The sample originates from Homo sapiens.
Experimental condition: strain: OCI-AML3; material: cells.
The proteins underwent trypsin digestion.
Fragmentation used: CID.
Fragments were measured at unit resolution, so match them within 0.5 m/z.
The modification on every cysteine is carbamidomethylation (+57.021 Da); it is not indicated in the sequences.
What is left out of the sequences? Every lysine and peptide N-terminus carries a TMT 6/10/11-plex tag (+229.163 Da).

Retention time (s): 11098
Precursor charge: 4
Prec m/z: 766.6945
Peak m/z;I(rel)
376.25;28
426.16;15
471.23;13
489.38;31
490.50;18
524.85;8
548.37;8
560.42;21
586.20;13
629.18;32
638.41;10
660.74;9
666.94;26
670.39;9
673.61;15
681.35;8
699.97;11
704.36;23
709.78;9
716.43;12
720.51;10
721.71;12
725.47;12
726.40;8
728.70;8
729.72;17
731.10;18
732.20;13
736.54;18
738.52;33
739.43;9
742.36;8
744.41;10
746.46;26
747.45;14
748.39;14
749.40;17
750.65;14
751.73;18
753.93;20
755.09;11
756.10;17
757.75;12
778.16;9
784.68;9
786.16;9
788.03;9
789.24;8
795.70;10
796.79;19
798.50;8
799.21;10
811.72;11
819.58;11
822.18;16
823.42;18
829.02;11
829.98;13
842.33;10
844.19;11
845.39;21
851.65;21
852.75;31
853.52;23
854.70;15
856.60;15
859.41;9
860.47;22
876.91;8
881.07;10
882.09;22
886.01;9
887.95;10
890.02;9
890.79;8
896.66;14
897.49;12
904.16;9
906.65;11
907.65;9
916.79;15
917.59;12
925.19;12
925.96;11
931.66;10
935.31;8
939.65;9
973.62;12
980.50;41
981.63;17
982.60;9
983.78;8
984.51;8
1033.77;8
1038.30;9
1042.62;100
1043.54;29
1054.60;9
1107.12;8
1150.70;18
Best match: LQPGLLEPSELQGLGALEATAWALK 90%
PTMs: only the fixed ones
Formula: C135[13C]8H233N31[15N]2O40
Precursor mass error: +2.2 ppm
Source protein: [F-actin]-monooxygenase MICAL1 (MICAL1, Q8TDZ2)
Location: 550-574
Protein's organism: Homo sapiens
Explained peaks:
m/z 1042.62: y_18^2
m/z 980.50: b_7
m/z 738.52: b_5
m/z 489.38: y_2
m/z 852.75: b_14^2
m/z 376.25: y_1
m/z 746.46: y_4
m/z 851.65: b_6
m/z 560.42: y_3
m/z 981.63: b_7 isotope
m/z 747.45: y_4 isotope
m/z 471.23: b_2
m/z 973.62: b_17^2
m/z 720.51: b_5-18
m/z 886.01: y_15^2
m/z 1038.30: b_18^2
m/z 739.43: b_5 isotope
m/z 1107.12: y_19^2